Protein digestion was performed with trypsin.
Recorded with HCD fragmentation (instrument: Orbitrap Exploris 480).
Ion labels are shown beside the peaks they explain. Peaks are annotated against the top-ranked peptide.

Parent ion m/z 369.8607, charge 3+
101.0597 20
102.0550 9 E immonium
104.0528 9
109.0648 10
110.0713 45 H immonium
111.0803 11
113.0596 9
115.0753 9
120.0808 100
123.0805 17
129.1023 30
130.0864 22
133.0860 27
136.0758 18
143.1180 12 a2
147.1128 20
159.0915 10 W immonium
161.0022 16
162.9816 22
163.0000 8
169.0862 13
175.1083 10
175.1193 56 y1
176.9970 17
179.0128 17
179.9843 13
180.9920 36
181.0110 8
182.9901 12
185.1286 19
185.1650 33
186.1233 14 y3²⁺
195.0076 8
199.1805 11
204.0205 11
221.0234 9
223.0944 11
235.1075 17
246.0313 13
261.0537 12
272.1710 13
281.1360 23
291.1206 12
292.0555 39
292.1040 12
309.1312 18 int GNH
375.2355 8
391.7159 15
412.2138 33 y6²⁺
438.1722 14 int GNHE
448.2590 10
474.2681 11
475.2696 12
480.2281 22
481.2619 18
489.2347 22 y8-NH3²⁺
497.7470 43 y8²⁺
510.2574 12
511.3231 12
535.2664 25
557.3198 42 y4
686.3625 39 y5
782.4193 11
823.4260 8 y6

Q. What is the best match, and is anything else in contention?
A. IGNHEWPVR, probability 0.99

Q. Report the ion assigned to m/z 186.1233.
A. For m/z 186.1233, the assignment is y3²⁺: the last 3 residues (PVR), charge 2+.